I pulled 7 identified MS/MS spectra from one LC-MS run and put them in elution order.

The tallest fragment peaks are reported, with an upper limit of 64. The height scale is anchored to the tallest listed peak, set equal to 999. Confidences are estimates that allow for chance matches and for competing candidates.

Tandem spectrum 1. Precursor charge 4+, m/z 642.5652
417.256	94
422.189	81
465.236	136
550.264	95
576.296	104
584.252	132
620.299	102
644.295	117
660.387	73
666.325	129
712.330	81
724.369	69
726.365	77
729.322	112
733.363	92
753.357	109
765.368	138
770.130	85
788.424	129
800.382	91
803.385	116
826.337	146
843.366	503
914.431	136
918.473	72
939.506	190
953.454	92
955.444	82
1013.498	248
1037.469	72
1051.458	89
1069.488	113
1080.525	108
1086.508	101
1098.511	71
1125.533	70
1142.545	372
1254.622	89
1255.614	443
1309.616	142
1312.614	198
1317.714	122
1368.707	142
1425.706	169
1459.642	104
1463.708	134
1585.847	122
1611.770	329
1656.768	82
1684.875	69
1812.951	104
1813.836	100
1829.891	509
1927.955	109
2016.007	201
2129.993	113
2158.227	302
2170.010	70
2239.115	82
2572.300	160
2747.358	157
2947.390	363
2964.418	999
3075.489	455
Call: NTNRDQNLENLIEVNSHVSENK
Estimated confidence: probable, 90%
Could also be: n/a
Precursor error: -2.1 ppm
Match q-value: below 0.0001
Fragment annotation:
417.256	94	?
422.189	81	b(7)²⁺
465.236	136	?
550.264	95	?
576.296	104	y(5)
584.252	132	?
620.299	102	?
644.295	117	?
660.387	73	?
666.325	129	?
712.330	81	?
724.369	69	?
726.365	77	?
729.322	112	b(6)
733.363	92	y(13)-NH3²⁺
753.357	109	?
765.368	138	?
770.130	85	?
788.424	129	?
800.382	91	y(7)
803.385	116	?
826.337	146	b(7)-NH3
843.366	503	b(7)
914.431	136	y(8)
918.473	72	?
939.506	190	?
953.454	92	?
955.444	82	?
1013.498	248	y(9)
1037.469	72	?
1051.458	89	?
1069.488	113	?
1080.525	108	b(19)-H2O²⁺
1086.508	101	?
1098.511	71	?
1125.533	70	y(10)-NH3
1142.545	372	y(10)
1254.622	89	?
1255.614	443	y(11)
1309.616	142	?
1312.614	198	b(11)
1317.714	122	?
1368.707	142	y(12)
1425.706	169	b(12)
1459.642	104	?
1463.708	134	?
1585.847	122	?
1611.770	329	y(14)
1656.768	82	?
1684.875	69	?
1812.951	104	?
1813.836	100	?
1829.891	509	?
1927.955	109	?
2016.007	201	?
2129.993	113	?
2158.227	302	?
2170.010	70	?
2239.115	82	?
2572.300	160	?
2747.358	157	?
2947.390	363	?
2964.418	999	?
3075.489	455	?

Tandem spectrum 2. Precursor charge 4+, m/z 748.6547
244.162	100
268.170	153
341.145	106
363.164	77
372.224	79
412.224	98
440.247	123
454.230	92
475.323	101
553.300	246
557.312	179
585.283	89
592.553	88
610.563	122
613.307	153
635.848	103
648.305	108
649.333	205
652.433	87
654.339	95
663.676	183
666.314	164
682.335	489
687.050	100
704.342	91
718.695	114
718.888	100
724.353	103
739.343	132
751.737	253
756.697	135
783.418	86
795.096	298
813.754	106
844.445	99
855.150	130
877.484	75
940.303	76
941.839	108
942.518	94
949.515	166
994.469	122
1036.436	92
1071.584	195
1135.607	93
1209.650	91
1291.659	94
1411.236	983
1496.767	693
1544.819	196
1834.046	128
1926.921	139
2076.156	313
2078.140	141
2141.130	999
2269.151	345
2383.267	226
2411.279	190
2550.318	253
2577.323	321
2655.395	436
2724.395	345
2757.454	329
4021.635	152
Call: GLPAGDVLEPVQKPHEGPGEM[Oxidation]GKPVVIPK
Estimated confidence: probable, 90%
Could also be: n/a
Precursor error: -0.1 ppm
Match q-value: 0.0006
Fragment annotation:
244.162	100	y(2)
268.170	153	b(3)
341.145	106	?
363.164	77	?
372.224	79	?
412.224	98	?
440.247	123	?
454.230	92	?
475.323	101	?
553.300	246	?
557.312	179	y(10)²⁺
585.283	89	?
592.553	88	?
610.563	122	?
613.307	153	?
635.848	103	?
648.305	108	?
649.333	205	?
652.433	87	y(6)
654.339	95	y(13)-NH3²⁺
663.676	183	?
666.314	164	?
682.335	489	?
687.050	100	?
704.342	91	?
718.695	114	?
718.888	100	y(14)-NH3²⁺
724.353	103	?
739.343	132	?
751.737	253	?
756.697	135	?
783.418	86	?
795.096	298	?
813.754	106	?
844.445	99	y(16)²⁺
855.150	130	?
877.484	75	?
940.303	76	?
941.839	108	?
942.518	94	?
949.515	166	b(10)
994.469	122	?
1036.436	92	?
1071.584	195	?
1135.607	93	?
1209.650	91	?
1291.659	94	?
1411.236	983	y(27)²⁺
1496.767	693	?
1544.819	196	?
1834.046	128	?
1926.921	139	?
2076.156	313	?
2078.140	141	?
2141.130	999	?
2269.151	345	y(21)
2383.267	226	?
2411.279	190	?
2550.318	253	?
2577.323	321	?
2655.395	436	?
2724.395	345	y(26)
2757.454	329	y(27)-CH4SO
4021.635	152	?

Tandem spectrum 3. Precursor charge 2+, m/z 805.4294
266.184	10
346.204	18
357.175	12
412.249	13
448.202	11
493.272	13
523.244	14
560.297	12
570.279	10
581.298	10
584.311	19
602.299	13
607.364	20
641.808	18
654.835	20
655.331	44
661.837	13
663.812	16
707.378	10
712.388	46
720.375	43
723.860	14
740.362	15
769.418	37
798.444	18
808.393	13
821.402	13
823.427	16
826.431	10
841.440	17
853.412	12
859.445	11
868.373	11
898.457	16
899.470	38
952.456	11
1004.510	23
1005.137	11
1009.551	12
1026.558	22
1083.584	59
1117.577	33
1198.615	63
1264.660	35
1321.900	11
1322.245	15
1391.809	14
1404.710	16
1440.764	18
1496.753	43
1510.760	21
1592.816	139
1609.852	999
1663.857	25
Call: LGLQDGKEYLFQAK
Estimated confidence: confident, 99%
Could also be: n/a
Precursor error: -4.3 ppm
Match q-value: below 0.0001
Fragment annotation:
266.184	10	b(3)-H2O
346.204	18	y(3)
357.175	12	internal-LQD
412.249	13	b(4)
448.202	11	?
493.272	13	y(4)
523.244	14	?
560.297	12	?
570.279	10	?
581.298	10	?
584.311	19	b(6)
602.299	13	?
607.364	20	?
641.808	18	?
654.835	20	y(11)-H2O²⁺
655.331	44	y(11)-NH3²⁺
661.837	13	?
663.812	16	?
707.378	10	?
712.388	46	b(7)
720.375	43	y(12)²⁺
723.860	14	b(13)-NH3²⁺
740.362	15	y(13)-NH3²⁺
769.418	37	y(6)
798.444	18	?
808.393	13	?
821.402	13	?
823.427	16	b(8)-H2O
826.431	10	?
841.440	17	b(8)
853.412	12	?
859.445	11	?
868.373	11	?
898.457	16	y(7)
899.470	38	?
952.456	11	?
1004.510	23	b(9)
1005.137	11	?
1009.551	12	y(8)-NH3
1026.558	22	y(8)
1083.584	59	y(9)
1117.577	33	b(10)
1198.615	63	y(10)
1264.660	35	b(11)
1321.900	11	?
1322.245	15	?
1391.809	14	?
1404.710	16	?
1440.764	18	?
1496.753	43	y(13)
1510.760	21	?
1592.816	139	?
1609.852	999	p
1663.857	25	?

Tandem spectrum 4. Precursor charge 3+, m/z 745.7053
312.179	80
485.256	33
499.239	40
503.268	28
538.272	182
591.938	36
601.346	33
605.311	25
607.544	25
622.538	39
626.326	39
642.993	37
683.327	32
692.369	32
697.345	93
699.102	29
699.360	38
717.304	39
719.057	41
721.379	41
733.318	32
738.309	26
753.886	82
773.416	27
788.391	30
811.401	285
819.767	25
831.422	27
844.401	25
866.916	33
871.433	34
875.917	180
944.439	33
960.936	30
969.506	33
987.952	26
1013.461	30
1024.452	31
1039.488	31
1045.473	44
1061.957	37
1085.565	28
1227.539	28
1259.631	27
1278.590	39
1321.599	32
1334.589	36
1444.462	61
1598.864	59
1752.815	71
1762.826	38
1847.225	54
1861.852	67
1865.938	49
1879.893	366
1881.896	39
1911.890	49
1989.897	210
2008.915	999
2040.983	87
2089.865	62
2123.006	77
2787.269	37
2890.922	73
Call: LLEEEDLDELNIRDPEHR
Estimated confidence: probable, 90%
Could also be: n/a
Precursor error: +5.6 ppm
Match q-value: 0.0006
Fragment annotation:
312.179	80	y(2)
485.256	33	b(4)
499.239	40	?
503.268	28	?
538.272	182	y(4)
591.938	36	?
601.346	33	?
605.311	25	?
607.544	25	?
622.538	39	?
626.326	39	?
642.993	37	?
683.327	32	?
692.369	32	?
697.345	93	y(11)²⁺
699.102	29	?
699.360	38	?
717.304	39	?
719.057	41	?
721.379	41	?
733.318	32	?
738.309	26	?
753.886	82	y(12)²⁺
773.416	27	?
788.391	30	?
811.401	285	y(13)²⁺
819.767	25	?
831.422	27	?
844.401	25	?
866.916	33	y(14)-H2O²⁺
871.433	34	?
875.917	180	y(14)²⁺
944.439	33	?
960.936	30	?
969.506	33	?
987.952	26	?
1013.461	30	?
1024.452	31	?
1039.488	31	?
1045.473	44	?
1061.957	37	?
1085.565	28	?
1227.539	28	?
1259.631	27	?
1278.590	39	?
1321.599	32	?
1334.589	36	?
1444.462	61	?
1598.864	59	?
1752.815	71	?
1762.826	38	?
1847.225	54	?
1861.852	67	y(15)-H2O
1865.938	49	?
1879.893	366	y(15)
1881.896	39	?
1911.890	49	?
1989.897	210	?
2008.915	999	y(16)
2040.983	87	?
2089.865	62	?
2123.006	77	?
2787.269	37	?
2890.922	73	?

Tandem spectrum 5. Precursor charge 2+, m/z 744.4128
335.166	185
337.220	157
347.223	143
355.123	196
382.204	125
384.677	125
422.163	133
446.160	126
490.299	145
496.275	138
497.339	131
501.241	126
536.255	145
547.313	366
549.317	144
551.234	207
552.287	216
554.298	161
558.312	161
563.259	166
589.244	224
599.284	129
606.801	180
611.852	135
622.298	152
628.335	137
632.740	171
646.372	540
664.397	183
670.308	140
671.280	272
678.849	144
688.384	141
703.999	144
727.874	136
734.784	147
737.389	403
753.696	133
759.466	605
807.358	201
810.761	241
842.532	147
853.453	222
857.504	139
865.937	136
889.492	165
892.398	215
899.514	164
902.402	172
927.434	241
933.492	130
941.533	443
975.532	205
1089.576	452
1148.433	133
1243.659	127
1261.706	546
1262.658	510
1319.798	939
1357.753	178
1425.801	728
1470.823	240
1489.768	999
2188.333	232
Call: ILATNSELVGTLTR
Estimated confidence: probable, 90%
Could also be: n/a
Precursor error: -16.4 ppm
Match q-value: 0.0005
Fragment annotation:
335.166	185	?
337.220	157	?
347.223	143	?
355.123	196	?
382.204	125	?
384.677	125	?
422.163	133	?
446.160	126	?
490.299	145	y(4)
496.275	138	b(5)-NH3
497.339	131	?
501.241	126	?
536.255	145	?
547.313	366	y(5)
549.317	144	?
551.234	207	?
552.287	216	?
554.298	161	?
558.312	161	?
563.259	166	?
589.244	224	?
599.284	129	?
606.801	180	?
611.852	135	?
622.298	152	?
628.335	137	?
632.740	171	?
646.372	540	y(6)
664.397	183	?
670.308	140	?
671.280	272	?
678.849	144	?
688.384	141	?
703.999	144	?
727.874	136	?
734.784	147	?
737.389	403	?
753.696	133	?
759.466	605	y(7)
807.358	201	?
810.761	241	?
842.532	147	?
853.453	222	?
857.504	139	?
865.937	136	?
889.492	165	?
892.398	215	?
899.514	164	?
902.402	172	?
927.434	241	?
933.492	130	?
941.533	443	b(9)
975.532	205	y(9)
1089.576	452	y(10)
1148.433	133	?
1243.659	127	y(12)-H2O
1261.706	546	?
1262.658	510	?
1319.798	939	?
1357.753	178	?
1425.801	728	?
1470.823	240	?
1489.768	999	?
2188.333	232	?

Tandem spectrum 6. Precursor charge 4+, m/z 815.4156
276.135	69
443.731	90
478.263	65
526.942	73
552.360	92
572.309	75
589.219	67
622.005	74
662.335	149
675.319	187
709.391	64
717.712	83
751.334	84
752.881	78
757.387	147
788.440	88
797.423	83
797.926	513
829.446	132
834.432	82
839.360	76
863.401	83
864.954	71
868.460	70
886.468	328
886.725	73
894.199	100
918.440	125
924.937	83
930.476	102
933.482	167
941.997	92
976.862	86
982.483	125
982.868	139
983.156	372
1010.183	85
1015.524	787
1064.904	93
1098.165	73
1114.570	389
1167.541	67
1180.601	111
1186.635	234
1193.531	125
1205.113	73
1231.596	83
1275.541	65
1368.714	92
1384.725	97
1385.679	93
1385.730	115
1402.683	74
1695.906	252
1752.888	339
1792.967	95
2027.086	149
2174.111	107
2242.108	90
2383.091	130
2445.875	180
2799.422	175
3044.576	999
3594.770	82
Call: DVVFNYLHATAFQGTPLAQAVEGPSENVRK
Estimated confidence: probable, 90%
Could also be: n/a
Precursor error: -4.2 ppm
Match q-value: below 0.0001
Fragment annotation:
276.135	69	internal-FQ
443.731	90	y(8)²⁺
478.263	65	?
526.942	73	?
552.360	92	?
572.309	75	?
589.219	67	?
622.005	74	?
662.335	149	?
675.319	187	?
709.391	64	?
717.712	83	?
751.334	84	?
752.881	78	?
757.387	147	?
788.440	88	?
797.423	83	?
797.926	513	y(15)²⁺
829.446	132	y(7)
834.432	82	?
839.360	76	?
863.401	83	?
864.954	71	?
868.460	70	y(8)-H2O
886.468	328	y(8)
886.725	73	?
894.199	100	?
918.440	125	?
924.937	83	?
930.476	102	?
933.482	167	y(26)³⁺
941.997	92	?
976.862	86	?
982.483	125	y(27)³⁺
982.868	139	?
983.156	372	?
1010.183	85	?
1015.524	787	y(9)
1064.904	93	?
1098.165	73	?
1114.570	389	y(10)
1167.541	67	?
1180.601	111	?
1186.635	234	?
1193.531	125	?
1205.113	73	?
1231.596	83	b(11)
1275.541	65	?
1368.714	92	?
1384.725	97	y(13)
1385.679	93	?
1385.730	115	y(13) 13C
1402.683	74	?
1695.906	252	y(16)
1752.888	339	y(17)
1792.967	95	?
2027.086	149	?
2174.111	107	?
2242.108	90	?
2383.091	130	?
2445.875	180	?
2799.422	175	?
3044.576	999	y(28)
3594.770	82	?

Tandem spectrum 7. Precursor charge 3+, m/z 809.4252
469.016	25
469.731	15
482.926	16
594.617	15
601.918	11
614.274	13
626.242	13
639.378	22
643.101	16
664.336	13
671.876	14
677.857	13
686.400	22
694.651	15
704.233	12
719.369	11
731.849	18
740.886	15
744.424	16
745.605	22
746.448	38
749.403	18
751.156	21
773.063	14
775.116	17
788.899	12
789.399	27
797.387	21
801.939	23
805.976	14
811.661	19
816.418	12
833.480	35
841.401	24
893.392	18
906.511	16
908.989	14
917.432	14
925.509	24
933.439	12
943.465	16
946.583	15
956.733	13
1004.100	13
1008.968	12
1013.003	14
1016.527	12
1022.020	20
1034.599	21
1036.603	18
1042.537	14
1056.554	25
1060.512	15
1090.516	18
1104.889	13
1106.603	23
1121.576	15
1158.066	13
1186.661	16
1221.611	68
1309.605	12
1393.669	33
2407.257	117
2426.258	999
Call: [Gln->pyro-Glu]-QLGAAERDFIHTASISFLTPLR
Estimated confidence: probable, 90%
Could also be: n/a
Precursor error: -8.9 ppm
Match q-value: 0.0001
Fragment annotation:
469.016	25	?
469.731	15	?
482.926	16	?
594.617	15	?
601.918	11	?
614.274	13	?
626.242	13	?
639.378	22	?
643.101	16	?
664.336	13	?
671.876	14	y(12)²⁺
677.857	13	?
686.400	22	?
694.651	15	?
704.233	12	?
719.369	11	?
731.849	18	b(14)-H2O²⁺
740.886	15	?
744.424	16	?
745.605	22	?
746.448	38	y(6)
749.403	18	?
751.156	21	?
773.063	14	?
775.116	17	?
788.899	12	b(15)-NH3²⁺
789.399	27	?
797.387	21	b(15)²⁺
801.939	23	y(14)²⁺
805.976	14	?
811.661	19	?
816.418	12	?
833.480	35	y(7)
841.401	24	?
893.392	18	?
906.511	16	?
908.989	14	?
917.432	14	?
925.509	24	?
933.439	12	?
943.465	16	?
946.583	15	y(8)
956.733	13	?
1004.100	13	?
1008.968	12	?
1013.003	14	b(19)-NH3²⁺
1016.527	12	?
1022.020	20	?
1034.599	21	?
1036.603	18	?
1042.537	14	?
1056.554	25	?
1060.512	15	?
1090.516	18	?
1104.889	13	?
1106.603	23	?
1121.576	15	?
1158.066	13	?
1186.661	16	?
1221.611	68	b(11)
1309.605	12	?
1393.669	33	b(13)
2407.257	117	?
2426.258	999	p

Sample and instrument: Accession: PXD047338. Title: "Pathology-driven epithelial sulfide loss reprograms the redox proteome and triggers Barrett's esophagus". Organism: Homo sapiens. Conditions of this sample: material: esophageal biopsy. The digest was prepared with trypsin. The instrument in this experiment was timsTOF Pro 2.